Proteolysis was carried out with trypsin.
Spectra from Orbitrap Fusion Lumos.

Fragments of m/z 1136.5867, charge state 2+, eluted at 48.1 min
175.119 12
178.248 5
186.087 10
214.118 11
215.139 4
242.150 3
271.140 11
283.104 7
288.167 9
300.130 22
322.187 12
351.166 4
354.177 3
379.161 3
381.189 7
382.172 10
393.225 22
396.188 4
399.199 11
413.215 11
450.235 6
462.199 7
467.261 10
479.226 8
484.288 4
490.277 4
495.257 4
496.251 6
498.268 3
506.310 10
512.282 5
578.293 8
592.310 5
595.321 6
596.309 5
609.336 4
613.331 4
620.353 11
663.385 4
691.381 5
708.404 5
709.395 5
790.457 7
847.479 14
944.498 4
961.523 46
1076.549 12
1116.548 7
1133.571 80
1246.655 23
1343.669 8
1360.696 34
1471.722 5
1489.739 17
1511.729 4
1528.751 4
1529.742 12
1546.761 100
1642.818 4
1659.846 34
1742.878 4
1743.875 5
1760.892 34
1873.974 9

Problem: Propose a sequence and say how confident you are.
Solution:
1. VNGQLTLGENIGDNGGLNIAFR - 0.99

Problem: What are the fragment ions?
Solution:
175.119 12 y1
178.248 5 ?
186.087 10 GQ internal
214.118 11 b2
215.139 4 LT internal
242.150 3 QL internal
271.140 11 b3
283.104 7 ?
288.167 9 ?
300.130 22 NGQ internal
322.187 12 y2
351.166 4 ?
354.177 3 ?
379.161 3 ?
381.189 7 b4-H2O
382.172 10 b4-NH3
393.225 22 y3
396.188 4 ?
399.199 11 b4
413.215 11 NGQL internal
450.235 6 ?
462.199 7 ?
467.261 10 ?
479.226 8 ?
484.288 4 a5
490.277 4 ?
495.257 4 b5-NH3
496.251 6 ?
498.268 3 ?
506.310 10 y4
512.282 5 b5
578.293 8 ?
592.310 5 ?
595.321 6 b6-H2O
596.309 5 b6-NH3
609.336 4 ?
613.331 4 b6
620.353 11 y5
663.385 4 ?
691.381 5 ?
708.404 5 b7-H2O
709.395 5 ?
790.457 7 y7
847.479 14 y8
944.498 4 y9-NH3
961.523 46 y9
1076.549 12 y10
1116.548 7 y11-NH3
1133.571 80 y11
1246.655 23 y12
1343.669 8 y13-NH3
1360.696 34 y13
1471.722 5 y14-H2O
1489.739 17 y14
1511.729 4 ?
1528.751 4 y15-H2O
1529.742 12 y15-NH3
1546.761 100 y15
1642.818 4 y16-NH3
1659.846 34 y16
1742.878 4 y17-H2O
1743.875 5 y17-NH3
1760.892 34 y17
1873.974 9 y18

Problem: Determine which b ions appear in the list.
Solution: b2, b3, b4, b5 and b6.

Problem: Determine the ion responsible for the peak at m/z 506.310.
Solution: m/z 506.310 is due to y4, that is, the last 4 residues (IAFR), charge 1+.